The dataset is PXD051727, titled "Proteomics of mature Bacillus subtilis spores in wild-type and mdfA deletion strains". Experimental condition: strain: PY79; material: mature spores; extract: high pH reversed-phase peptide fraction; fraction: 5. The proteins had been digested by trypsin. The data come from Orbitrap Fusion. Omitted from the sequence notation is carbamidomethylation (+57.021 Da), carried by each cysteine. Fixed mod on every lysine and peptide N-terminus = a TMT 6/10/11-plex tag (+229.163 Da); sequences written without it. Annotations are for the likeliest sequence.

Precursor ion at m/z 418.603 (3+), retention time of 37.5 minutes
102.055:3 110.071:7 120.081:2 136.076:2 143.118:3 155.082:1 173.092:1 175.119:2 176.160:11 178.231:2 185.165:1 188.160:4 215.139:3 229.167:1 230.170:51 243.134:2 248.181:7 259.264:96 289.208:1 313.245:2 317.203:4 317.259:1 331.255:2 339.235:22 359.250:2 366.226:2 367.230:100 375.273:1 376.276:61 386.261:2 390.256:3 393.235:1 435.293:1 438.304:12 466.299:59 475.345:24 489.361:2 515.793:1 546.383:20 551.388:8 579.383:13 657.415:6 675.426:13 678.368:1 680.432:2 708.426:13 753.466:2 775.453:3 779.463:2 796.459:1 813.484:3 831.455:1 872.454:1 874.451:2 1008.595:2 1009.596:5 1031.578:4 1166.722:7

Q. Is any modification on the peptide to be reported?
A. No.

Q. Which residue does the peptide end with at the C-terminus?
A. Lysine, i.e. K.

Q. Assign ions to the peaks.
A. y1 (376.276), y2 (475.345), y3 (546.383), y4 (675.426), b1 (367.230), b2 (466.299), b3 (579.383), b4 (708.426), b5 (779.463), y1-NH3 (359.250), y4-H2O (657.415), a1 (339.235), a2 (438.304), a3 (551.388), a4 (680.432), LE-CO internal (215.139), LE internal (243.134), imm. E (102.055), imm. H (110.071), whole tag (230.170)

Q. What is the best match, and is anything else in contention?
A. HVLEAVK
ID confidence: 0.99